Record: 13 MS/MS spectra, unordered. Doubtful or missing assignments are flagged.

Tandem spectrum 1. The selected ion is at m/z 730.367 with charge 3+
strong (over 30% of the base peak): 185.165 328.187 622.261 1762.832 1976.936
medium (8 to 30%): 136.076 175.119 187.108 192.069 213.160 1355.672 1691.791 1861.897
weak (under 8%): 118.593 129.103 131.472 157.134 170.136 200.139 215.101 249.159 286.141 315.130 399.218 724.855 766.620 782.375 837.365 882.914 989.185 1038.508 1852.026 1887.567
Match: LVDVAQDVIIRETDC[+71.0371]GTDR
Confidence: 90%
Measured neutral mass: 2188.079 Da
Matched peaks: y1 +R = 175.119, y5 = 622.261, y12^2 = 724.855, y13^2 +D = 782.375, y14 +Q = 1691.791, y15 +A = 1762.832, y16 +V = 1861.897, y17 +D = 1976.936, y18^2 +V = 1038.508, b2 +LV = 213.160, b3 +D = 328.187, a2 = 185.165, internal-VD-CO = 187.108, internal-VD = 215.101, internal-DVA = 286.141, internal-AQD = 315.130

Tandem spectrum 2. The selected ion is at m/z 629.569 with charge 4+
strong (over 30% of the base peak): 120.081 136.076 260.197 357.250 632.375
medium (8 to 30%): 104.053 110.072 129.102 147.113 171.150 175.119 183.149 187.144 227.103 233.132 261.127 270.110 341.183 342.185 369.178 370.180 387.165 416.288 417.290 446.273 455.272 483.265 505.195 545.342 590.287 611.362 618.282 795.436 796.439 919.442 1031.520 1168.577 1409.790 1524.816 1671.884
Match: M(ox)LEDLPEFDALLERGEFHPIK
Confidence: 90%
Measured neutral mass: 2514.247 Da
Matched peaks: y1 +K = 147.113, y2 +I = 260.197, y3 +P = 357.250, y12 = 1409.790, y13 +D = 1524.816, y14 +F = 1671.884, b2 +M(ox)L = 261.127, b4 +ED = 505.195, b5 +L = 618.282, y1-H2O = 129.102, y8-H2O^2 = 483.265, a2 = 233.132, a5 = 590.287, internal-PE = 227.103, imm(M) = 104.053, imm(H) = 110.072, imm(F) = 120.081

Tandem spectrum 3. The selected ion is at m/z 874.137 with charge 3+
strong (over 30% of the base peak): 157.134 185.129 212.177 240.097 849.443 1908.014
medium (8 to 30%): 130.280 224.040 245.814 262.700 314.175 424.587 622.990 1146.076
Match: ALEQSALPIHAVQLIEDTSRETAK
Confidence: 60%
Measured neutral mass: 2619.389 Da
Matched peaks: y15^2 = 849.443, y17 +PI = 1908.014, b2 +AL = 185.129, b3 +E = 314.175, a2 = 157.134

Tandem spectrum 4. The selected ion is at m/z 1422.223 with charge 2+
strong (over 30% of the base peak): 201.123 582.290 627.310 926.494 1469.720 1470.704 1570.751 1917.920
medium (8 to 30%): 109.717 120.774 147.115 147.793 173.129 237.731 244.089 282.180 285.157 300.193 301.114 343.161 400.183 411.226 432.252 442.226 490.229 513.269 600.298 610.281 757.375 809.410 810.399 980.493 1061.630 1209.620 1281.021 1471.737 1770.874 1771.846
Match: SLVGQDLNVFSITPYTQSLEDEFIK
Confidence: 90%
Measured neutral mass: 2842.431 Da
Matched peaks: y1 +K = 147.115, y8 = 980.493, y10 +TQ = 1209.620, y12 +PY = 1469.720, y13 +T = 1570.751, y15 +SI = 1770.874, y16 +F = 1917.920, b2 +SL = 201.123, b3 +V = 300.193, b6 +GQD = 600.298, b9 +LNV = 926.494, b3-H2O = 282.180, b6-H2O = 582.290, b8-H2O = 809.410, b8-NH3 = 810.399, a2 = 173.129, internal-VGQ = 285.157, internal-GQD = 301.114, internal-DLN = 343.161, internal-VGQD = 400.183, internal-DLNV = 442.226, internal-PYTQ = 490.229

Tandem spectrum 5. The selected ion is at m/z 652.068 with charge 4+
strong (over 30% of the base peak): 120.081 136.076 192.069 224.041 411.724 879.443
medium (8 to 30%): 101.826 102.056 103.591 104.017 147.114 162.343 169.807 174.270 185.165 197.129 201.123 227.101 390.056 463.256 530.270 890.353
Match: ITSPMVGTFYASSSPEAGPYVTAGSK
Confidence: 60%
Measured neutral mass: 2604.243 Da
Matched peaks: y1 +K = 147.114, y5 = 463.256, y8^2 +PYV = 411.724, b5 = 530.270, b2-H2O = 197.129, internal-VT = 201.123, imm(E) = 102.056, imm(F) = 120.081, imm(Y) = 136.076

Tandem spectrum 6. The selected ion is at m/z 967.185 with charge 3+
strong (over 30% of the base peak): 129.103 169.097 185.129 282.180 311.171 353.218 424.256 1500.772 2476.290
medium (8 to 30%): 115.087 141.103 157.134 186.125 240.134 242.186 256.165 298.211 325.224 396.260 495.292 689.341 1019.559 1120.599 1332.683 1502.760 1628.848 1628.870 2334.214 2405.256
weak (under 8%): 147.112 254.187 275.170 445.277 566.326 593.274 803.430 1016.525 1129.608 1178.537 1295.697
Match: AAPALAAGC[+71.0371]TFIIKPAPDTPLSAYELAR
Confidence: 90%
Measured neutral mass: 2898.533 Da
Matched peaks: y9 = 1019.559, y10 +T = 1120.599, y12 +PD = 1332.683, y14 +PA = 1500.772, y15 +K = 1628.870, y21 = 2334.214, y22 +A = 2405.256, y23 +A = 2476.290, b3 +AAP = 240.134, b4 +A = 311.171, b5 +L = 424.256, b6 +A = 495.292, b7 +A = 566.326, a2 = 115.087, a5 = 396.260, internal-AP-CO = 141.103, internal-AL-CO = 157.134, internal-AP = 169.097, internal-AL = 185.129, internal-IK = 242.186, internal-ALA = 256.165, internal-PAL = 282.180, internal-APAL = 353.218

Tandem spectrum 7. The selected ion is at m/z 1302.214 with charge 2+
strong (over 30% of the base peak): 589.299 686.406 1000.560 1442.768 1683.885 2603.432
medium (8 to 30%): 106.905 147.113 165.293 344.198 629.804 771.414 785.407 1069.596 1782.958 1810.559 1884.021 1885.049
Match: ITFSGTLTVGALAEELGKEPSELIK
Confidence: 45%
Alternative assignments: ITFSGTLTVGALAEELGKEPSEIIK (45%)
Measured neutral mass: 2602.413 Da
Matched peaks for the first candidate: y1 +K = 147.113, y6 = 686.406, y9 +GKE = 1000.560, y13 = 1442.768, y16 +GAL = 1683.885, y17 +V = 1782.958, y18 +T = 1884.021, b3-H2O = 344.198, b6-H2O = 589.299

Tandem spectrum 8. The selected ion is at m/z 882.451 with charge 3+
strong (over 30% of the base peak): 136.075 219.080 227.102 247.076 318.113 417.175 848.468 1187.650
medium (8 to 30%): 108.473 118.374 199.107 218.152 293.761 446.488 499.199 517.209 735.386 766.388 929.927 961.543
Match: DMAVLADHLITDYPEILETSSIAK
Confidence: 90%
Measured neutral mass: 2644.331 Da
Matched peaks: y2 +AK = 218.152, y7 = 735.386, y8 +L = 848.468, y9 +I = 961.543, y11 +PE = 1187.650, b2 +DM = 247.076, b3 +A = 318.113, b4 +V = 417.175, a2 = 219.080, internal-PE-CO = 199.107, internal-PE = 227.102, imm(Y) = 136.075

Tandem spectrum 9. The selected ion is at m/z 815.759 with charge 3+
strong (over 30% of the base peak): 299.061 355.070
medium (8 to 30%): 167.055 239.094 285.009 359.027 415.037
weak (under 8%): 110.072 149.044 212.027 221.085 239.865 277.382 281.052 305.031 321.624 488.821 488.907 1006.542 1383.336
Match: unidentified
Measured neutral mass: 2444.255 Da

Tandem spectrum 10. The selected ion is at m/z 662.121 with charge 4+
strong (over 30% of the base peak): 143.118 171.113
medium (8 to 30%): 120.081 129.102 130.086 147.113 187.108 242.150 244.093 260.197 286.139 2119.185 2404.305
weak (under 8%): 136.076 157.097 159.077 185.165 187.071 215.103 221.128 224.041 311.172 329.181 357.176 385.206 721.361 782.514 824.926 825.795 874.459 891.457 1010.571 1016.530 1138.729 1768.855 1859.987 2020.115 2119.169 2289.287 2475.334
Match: no confident match
Measured neutral mass: 2644.455 Da

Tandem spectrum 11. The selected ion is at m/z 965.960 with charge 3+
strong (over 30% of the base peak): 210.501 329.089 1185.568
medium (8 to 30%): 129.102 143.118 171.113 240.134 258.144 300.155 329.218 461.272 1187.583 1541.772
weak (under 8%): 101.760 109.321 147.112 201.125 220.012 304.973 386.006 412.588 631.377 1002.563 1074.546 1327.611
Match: unassigned
Measured neutral mass: 2894.858 Da

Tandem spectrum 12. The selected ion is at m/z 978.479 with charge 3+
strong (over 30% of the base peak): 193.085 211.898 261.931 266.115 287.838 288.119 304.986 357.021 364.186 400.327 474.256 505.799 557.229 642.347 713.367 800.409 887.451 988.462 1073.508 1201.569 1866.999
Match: no confident match
Measured neutral mass: 2932.415 Da

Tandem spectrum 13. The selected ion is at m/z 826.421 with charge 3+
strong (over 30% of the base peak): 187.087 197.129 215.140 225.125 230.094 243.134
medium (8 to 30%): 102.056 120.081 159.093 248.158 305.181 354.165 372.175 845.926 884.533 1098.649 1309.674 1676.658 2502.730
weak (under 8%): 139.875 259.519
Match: no reliable match
Measured neutral mass: 2476.241 Da

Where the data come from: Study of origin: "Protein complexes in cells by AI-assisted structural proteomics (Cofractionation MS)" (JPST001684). The sample was sourced from Bacillus subtilis subsp. subtilis str. 168. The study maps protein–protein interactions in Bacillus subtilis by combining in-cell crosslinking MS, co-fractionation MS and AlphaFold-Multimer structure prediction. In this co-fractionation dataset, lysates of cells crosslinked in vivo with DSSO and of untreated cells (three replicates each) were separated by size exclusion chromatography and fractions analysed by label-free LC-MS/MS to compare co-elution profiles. The peptides come from proteins digested with trypsin. Recorded on Q Exactive.